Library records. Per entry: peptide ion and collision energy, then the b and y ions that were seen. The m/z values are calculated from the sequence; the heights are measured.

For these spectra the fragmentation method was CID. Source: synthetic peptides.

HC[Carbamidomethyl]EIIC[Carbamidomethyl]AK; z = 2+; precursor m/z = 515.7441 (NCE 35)
147.11|2 <y(1)>
218.15|8 <y(2)>
270.62|4 <b(4)++>
298.10|43 <b(2)>
378.18|21 <y(3)>
407.17|3 <b(6)++>
427.14|8 <b(3)>
442.69|7 <b(7)++>
447.21|15 <y(7)++>
491.26|16 <y(4)>
540.22|17 <b(4)>
604.35|26 <y(5)>
653.31|21 <b(5)>
733.39|77 <y(6)>
813.34|13 <b(6)>
884.38|23 <b(7)>
893.42|100 <y(7)>

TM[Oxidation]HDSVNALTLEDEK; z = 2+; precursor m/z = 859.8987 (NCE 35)
276.16|5 <y(2)>
386.15|2 <b(3)>
391.18|6 <y(3)>
501.18|6 <b(4)>
520.22|7 <y(4)>
588.21|4 <b(5)>
633.31|12 <y(5)>
687.28|9 <b(6)>
734.36|22 <y(6)>
735.86|100 <y(13)++>
786.85|1 <b(14)++>
801.32|17 <b(7)>
809.37|4 <y(14)++>
847.44|11 <y(7)>
872.36|5 <b(8)>
918.48|9 <y(8)>
985.44|14 <b(9)>
1032.52|24 <y(9)>
1086.49|6 <b(10)>
1131.59|7 <y(10)>
1199.57|4 <b(11)>
1218.62|22 <y(11)>
1328.62|6 <b(12)>
1333.65|13 <y(12)>
1443.64|13 <b(13)>
1470.71|10 <y(13)>
1572.68|2 <b(14)>

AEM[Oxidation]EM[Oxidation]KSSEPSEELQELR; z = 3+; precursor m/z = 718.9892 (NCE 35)
288.20|8 <y(2)>
329.70|1 <y(5)++>
348.12|3 <b(3)>
417.25|15 <y(3)>
458.74|2 <y(7)++>
463.68|2 <b(8)++>
477.16|2 <b(4)>
502.26|2 <y(8)++>
528.20|18 <b(9)++>
545.30|27 <y(4)>
550.78|100 <y(9)++>
576.73|9 <b(10)++>
615.30|5 <y(10)++>
620.25|3 <b(11)++>
624.20|6 <b(5)>
658.39|23 <y(5)>
684.77|12 <b(12)++>
702.34|9 <y(12)++>
749.29|21 <b(13)++>
752.30|3 <b(6)>
766.38|4 <y(13)++>
787.43|20 <y(6)>
805.83|17 <b(14)++>
839.33|4 <b(7)>
839.90|6 <y(14)++>
869.86|15 <b(15)++>
904.42|11 <y(15)++>
916.47|13 <y(7)>
926.36|9 <b(8)>
934.38|15 <b(16)++>
977.94|15 <y(16)++>
990.92|17 <b(17)++>
1003.51|9 <y(8)>
1055.40|67 <b(9)>
1100.56|33 <y(9)>
1229.60|2 <y(10)>

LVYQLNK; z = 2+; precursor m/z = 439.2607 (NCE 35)
213.16|24 <b(2)>
261.16|3 <y(2)>
333.18|5 <y(5)++>
374.24|2 <y(3)>
376.22|2 <b(3)>
502.30|4 <y(4)>
504.28|3 <b(4)>
617.37|4 <b(5)>
665.36|100 <y(5)>
731.41|2 <b(6)>
764.43|3 <y(6)>

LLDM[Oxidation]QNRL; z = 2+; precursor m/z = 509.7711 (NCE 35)
227.18|20 <b(2)>
288.20|8 <y(2)>
339.17|2 <y(5)++>
342.20|8 <b(3)>
396.69|25 <y(6)++>
402.25|13 <y(3)>
444.22|28 <b(7)++>
453.23|30 <y(7)++>
489.24|6 <b(4)>
530.30|16 <y(4)>
617.30|4 <b(5)>
677.34|15 <y(5)>
731.34|3 <b(6)>
792.37|100 <y(6)>
887.44|2 <b(7)>
905.45|5 <y(7)>